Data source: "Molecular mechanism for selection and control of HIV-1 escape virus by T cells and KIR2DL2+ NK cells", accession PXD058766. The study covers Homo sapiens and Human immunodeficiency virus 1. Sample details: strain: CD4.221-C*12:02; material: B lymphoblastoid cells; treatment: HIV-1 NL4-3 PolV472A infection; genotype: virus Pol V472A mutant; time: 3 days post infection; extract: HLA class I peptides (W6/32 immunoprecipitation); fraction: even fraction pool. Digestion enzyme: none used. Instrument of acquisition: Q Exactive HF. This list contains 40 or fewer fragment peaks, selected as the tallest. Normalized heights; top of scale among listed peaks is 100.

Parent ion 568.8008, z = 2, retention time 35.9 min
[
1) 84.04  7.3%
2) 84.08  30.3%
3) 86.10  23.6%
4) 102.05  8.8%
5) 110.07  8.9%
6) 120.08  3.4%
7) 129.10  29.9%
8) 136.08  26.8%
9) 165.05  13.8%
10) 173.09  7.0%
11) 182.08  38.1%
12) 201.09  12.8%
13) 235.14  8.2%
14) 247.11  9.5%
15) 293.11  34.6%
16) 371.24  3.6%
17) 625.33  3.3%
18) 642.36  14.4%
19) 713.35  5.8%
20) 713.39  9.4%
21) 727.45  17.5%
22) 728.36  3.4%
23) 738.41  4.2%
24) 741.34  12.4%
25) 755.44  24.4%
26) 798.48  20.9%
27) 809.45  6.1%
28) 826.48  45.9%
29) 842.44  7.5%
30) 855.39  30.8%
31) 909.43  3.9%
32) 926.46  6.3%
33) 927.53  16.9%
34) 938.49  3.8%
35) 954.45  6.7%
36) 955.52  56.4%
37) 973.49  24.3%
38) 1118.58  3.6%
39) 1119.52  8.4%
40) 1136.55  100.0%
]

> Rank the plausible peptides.
* KVREEIAEY 99%

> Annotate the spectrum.
- E-18 immonium, 84.04
- K-17 immonium, 84.08
- L/I immonium, 86.10
- E immonium, 102.05
- Y immonium, 136.08
- int AE-28, 173.09
- y1, 182.08
- int AE, 201.09
- y2-18, 293.11
- b5-17, 625.33
- b5, 642.36
- a6, 727.45
- b6-17, 738.41
- b6, 755.44
- a7, 798.48
- b7-17, 809.45
- b7, 826.48
- y7, 909.43
- a8, 927.53
- b8-17, 938.49
- b8, 955.52